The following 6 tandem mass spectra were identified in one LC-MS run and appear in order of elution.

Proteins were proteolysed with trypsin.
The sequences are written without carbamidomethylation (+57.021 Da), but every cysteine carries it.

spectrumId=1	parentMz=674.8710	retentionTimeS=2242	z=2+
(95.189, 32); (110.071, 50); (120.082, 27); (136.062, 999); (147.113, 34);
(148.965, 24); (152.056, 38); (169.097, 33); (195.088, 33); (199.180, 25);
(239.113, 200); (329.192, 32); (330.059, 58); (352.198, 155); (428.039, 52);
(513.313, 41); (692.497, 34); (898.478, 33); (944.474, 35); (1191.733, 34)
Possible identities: {"THLVAQADALPGR": "90%"}
Intensity explained: 26%
Bonds covered: 5 of 12
Observed mass: 1347.727 Da
Peak assignments: [(239.113, "b2"), (352.198, "b3"), (110.071, "immonium H"), (513.313, "y5"), (898.478, "y9"), (329.192, "y3")]

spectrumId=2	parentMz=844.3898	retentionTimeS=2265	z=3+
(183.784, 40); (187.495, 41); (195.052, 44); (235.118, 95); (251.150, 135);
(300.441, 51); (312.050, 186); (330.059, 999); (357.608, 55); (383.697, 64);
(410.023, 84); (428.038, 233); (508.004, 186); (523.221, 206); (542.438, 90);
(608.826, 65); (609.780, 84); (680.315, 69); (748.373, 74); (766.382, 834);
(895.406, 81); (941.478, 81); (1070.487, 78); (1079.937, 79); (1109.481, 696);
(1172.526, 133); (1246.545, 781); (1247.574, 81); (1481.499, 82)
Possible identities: {"SSSFNTDRVDHIYQDPHSSNPK": "90%"}
Intensity explained: 55%
Bonds covered: 6 of 21
Observed mass: 2530.148 Da
Peak assignments: [(766.382, "y7"), (1246.545, "b11"), (1109.481, "b10"), (523.221, "b5"), (251.150, "internal HI"), (1172.526, "y10"), (235.118, "internal PH"), (895.406, "b8"), (748.373, "y7-H2O"), (680.315, "b12^2+"), (383.697, "y7^2+")]

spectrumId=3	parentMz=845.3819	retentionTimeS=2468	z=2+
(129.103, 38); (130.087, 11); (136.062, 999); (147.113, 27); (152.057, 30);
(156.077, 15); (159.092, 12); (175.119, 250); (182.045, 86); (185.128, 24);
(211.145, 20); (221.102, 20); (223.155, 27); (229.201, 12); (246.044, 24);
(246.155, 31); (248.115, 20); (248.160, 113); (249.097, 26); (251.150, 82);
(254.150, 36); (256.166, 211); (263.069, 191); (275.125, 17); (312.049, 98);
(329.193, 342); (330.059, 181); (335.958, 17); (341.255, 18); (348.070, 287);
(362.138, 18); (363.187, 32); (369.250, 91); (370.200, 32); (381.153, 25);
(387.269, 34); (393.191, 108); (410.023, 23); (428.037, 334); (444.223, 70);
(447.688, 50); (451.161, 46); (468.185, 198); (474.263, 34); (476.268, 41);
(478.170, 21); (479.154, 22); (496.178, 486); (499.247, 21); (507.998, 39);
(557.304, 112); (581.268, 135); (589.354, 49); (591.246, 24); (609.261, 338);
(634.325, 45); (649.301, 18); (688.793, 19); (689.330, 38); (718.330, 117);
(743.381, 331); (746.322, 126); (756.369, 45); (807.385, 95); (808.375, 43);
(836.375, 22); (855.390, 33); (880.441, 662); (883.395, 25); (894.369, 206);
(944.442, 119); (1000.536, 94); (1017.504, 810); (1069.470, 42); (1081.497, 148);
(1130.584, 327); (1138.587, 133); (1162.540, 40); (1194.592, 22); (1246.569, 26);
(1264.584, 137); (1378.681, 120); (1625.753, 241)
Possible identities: {"DDQHLHHWLDM(ox)AR": "99%"}
Intensity explained: 51%
Bonds covered: 8 of 12
Observed mass: 1688.749 Da
Peak assignments: [(1017.504, "y8-CH4SO"), (880.441, "y7-CH4SO"), (496.178, "b4"), (329.193, "y3-CH4SO"), (609.261, "b5"), (743.381, "y6-CH4SO"), (1130.584, "y9-CH4SO"), (175.119, "y1"), (468.185, "a4"), (1081.497, "y8"), (581.268, "a5"), (746.322, "b6"), (944.442, "y7"), (718.330, "a6"), (557.304, "y5-CH4SO"), (393.191, "y3"), (807.385, "y6"), (444.223, "y4-CH4SO"), (1069.470, "b8"), (246.155, "y2"), (591.246, "b5-H2O"), (836.375, "parent-H2O^2+"), (1194.592, "y9"), (479.154, "b4-NH3"), (478.170, "b4-H2O"), (159.092, "immonium W")]

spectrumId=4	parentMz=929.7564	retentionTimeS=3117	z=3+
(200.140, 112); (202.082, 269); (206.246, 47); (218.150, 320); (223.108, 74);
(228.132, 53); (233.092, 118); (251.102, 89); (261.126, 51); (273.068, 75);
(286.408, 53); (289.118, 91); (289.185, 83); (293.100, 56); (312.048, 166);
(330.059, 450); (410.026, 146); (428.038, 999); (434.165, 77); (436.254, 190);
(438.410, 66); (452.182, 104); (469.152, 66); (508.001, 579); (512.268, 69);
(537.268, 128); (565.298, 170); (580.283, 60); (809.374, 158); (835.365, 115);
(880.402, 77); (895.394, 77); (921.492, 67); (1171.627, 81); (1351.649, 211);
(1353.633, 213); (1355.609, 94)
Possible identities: {"YSSNIALM(ox)CGSGCAGAHQELVEFAAK": "90%"}
Intensity explained: 29%
Bonds covered: 7 of 25
Observed mass: 2786.247 Da
Peak assignments: [(218.150, "y2"), (202.082, "internal GSG"), (436.254, "y4"), (565.298, "y5"), (233.092, "b2-H2O"), (200.140, "y2-H2O"), (452.182, "b4"), (251.102, "b2"), (289.185, "y3"), (1171.627, "y10"), (434.165, "b4-H2O"), (223.108, "a2")]

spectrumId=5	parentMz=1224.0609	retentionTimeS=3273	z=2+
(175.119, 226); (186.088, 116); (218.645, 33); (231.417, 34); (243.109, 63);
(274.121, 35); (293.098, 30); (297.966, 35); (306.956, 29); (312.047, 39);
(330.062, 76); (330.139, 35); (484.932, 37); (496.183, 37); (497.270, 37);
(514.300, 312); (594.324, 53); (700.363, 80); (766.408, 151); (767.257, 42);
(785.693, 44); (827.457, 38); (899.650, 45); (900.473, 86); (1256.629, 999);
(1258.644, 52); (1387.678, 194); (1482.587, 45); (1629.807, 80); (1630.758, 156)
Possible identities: {"SNQNTCINQMPCVSLGEPIER": "90%"}
Intensity explained: 64%
Bonds covered: 7 of 20
Observed mass: 2446.107 Da
Peak assignments: [(1256.629, "y11"), (514.300, "y4"), (175.119, "y1"), (1387.678, "y12"), (900.473, "y8"), (700.363, "y6"), (243.109, "internal NQ"), (497.270, "y4-NH3"), (330.139, "b3"), (274.121, "internal CI")]

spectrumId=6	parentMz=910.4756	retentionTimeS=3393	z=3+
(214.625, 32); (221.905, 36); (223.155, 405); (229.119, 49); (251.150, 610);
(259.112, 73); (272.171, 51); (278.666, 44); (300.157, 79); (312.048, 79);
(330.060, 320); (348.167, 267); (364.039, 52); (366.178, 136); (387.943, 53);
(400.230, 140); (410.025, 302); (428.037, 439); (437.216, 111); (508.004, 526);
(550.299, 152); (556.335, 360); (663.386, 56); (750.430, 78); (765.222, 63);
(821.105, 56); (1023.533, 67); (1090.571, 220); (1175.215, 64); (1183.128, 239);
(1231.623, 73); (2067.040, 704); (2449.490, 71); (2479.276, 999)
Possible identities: {"HLDALLSSEHQVVGVFTQPDRPAGR": "90%"}
Intensity explained: 63%
Bonds covered: 8 of 24
Observed mass: 2728.405 Da
Peak assignments: [(2479.276, "y23"), (2067.040, "y19"), (251.150, "b2"), (223.155, "a2"), (556.335, "y5"), (348.167, "b3-H2O"), (1090.571, "y20^2+"), (550.299, "b5"), (400.230, "y4"), (366.178, "b3"), (437.216, "b4"), (300.157, "internal LDA"), (1231.623, "b11"), (663.386, "b6"), (229.119, "internal LD"), (278.666, "y5^2+")]